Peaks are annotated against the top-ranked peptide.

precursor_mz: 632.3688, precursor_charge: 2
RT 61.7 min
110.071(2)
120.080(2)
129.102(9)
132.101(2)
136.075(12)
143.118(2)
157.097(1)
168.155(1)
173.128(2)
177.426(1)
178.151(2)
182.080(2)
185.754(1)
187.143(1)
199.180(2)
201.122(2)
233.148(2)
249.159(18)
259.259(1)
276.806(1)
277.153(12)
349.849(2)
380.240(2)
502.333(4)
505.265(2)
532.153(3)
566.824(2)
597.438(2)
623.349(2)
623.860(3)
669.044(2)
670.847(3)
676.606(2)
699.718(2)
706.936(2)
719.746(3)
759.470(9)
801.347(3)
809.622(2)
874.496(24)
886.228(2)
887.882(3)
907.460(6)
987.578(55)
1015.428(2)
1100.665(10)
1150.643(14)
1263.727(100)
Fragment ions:
  1263.727 parent
  987.578 y8
  874.496 y7
  249.159 a2
  136.075 Y immonium
  277.153 b2
  1100.665 y9
  759.470 y6
  502.333 y4
  623.860 parent-NH3(2+)
  132.101 y1
  566.824 b9(2+)
  505.265 b4
  380.240 y6(2+)
Plausible peptides:
  YLLDKETLRL 99%
Mass error: -0.3 ppm
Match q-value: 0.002
Protein match: Protein zer-1 homolog (ZER1, Q7Z7L7)
Observed mass: 1262.723 Da

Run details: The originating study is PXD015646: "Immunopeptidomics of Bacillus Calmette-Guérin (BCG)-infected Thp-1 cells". Recorded for this sample: organism: Homo sapiens infected with Mycobacterium bovis BCG; strain: THP-1; material: macrophage-like cells (PMA-differentiated); treatment: infection with BCG-GFP; extract: HLA class I-bound peptides (W6/32 immunoprecipitation); fraction: pooled odd HPLC fractions. These peptides were analyzed without prior protease digestion. Source instrument: Orbitrap Fusion Lumos.